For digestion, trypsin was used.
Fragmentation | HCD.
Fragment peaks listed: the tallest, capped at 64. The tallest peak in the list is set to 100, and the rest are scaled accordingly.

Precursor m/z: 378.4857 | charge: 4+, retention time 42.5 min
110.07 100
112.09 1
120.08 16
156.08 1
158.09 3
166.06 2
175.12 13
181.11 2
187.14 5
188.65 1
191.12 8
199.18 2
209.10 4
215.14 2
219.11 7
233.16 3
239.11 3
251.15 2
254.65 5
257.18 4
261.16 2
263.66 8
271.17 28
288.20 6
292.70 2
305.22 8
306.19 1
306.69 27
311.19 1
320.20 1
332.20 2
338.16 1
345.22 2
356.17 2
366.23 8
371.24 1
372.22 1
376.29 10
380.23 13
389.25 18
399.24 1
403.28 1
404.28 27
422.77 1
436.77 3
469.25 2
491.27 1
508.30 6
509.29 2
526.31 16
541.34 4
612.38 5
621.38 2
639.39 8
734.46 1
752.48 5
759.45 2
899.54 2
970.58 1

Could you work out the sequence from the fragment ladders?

A precursor at m/z 378.4857 with charge 4+ means a neutral mass of 1509.914 Da.

y series, reading in from the C-terminus, initial value water plus a proton (19.018):
y1 175.12: +156.10 = R
y2 288.20: +113.08 = L/I
y3 389.25: +101.05 = T
y4 526.31: +137.06 = H
y5 639.39: +113.08 = L/I
y6 752.48: +113.09 = L/I
y7 899.54: +147.06 = F
y8 970.58: +71.04 = A
Intact peptide (MH+) less the final y ion: 540.34 = tentatively H + V, after taking off the terminal +304.21, order unknown

b series, read from the N-terminus, starting from a proton (1.007):
b1 404.28: +403.27 = V with the terminal +304.21
b2 541.34: +137.06 = H
b3 612.38: +71.04 = A
b4 759.45: +147.07 = F

This spectrum was matched to [TMTpro]-VHAFLIHTLR, which has a computed mass of 1509.910 Da. The mass differences alone cannot distinguish L from I.

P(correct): 0.99
Peak assignments:
m/z 175.12: y1
m/z 288.20: y2
m/z 389.25: y3
m/z 526.31: y4
m/z 263.66: y4(2+)
m/z 639.39: y5
m/z 320.20: y5(2+)
m/z 752.48: y6
m/z 899.54: y7
m/z 970.58: y8
m/z 404.28: b1
m/z 541.34: b2
m/z 271.17: b2(2+)
m/z 612.38: b3
m/z 306.69: b3(2+)
m/z 759.45: b4
m/z 380.23: b4(2+)
m/z 436.77: b5(2+)
m/z 158.09: y1-NH3
m/z 371.24: y3-H2O
m/z 372.22: y3-NH3
m/z 508.30: y4-H2O
m/z 509.29: y4-NH3
m/z 254.65: y4-H2O(2+)
m/z 621.38: y5-H2O
m/z 311.19: y5-H2O(2+)
m/z 734.46: y6-H2O
m/z 376.29: a1
m/z 181.11: internal-HA-CO
m/z 187.14: internal-TL-CO
m/z 191.12: internal-AF-CO
m/z 209.10: internal-HA
m/z 215.14: internal-TL
m/z 219.11: internal-AF
m/z 233.16: internal-FL-CO
m/z 239.11: internal-HT
m/z 251.15: internal-IH
m/z 261.16: internal-FL
m/z 332.20: internal-AFL
m/z 356.17: internal-HAF
m/z 469.25: internal-HAFL
m/z 110.07: Imm-H
m/z 112.09: Imm-R-NH3
m/z 120.08: Imm-F
m/z 305.22: whole tag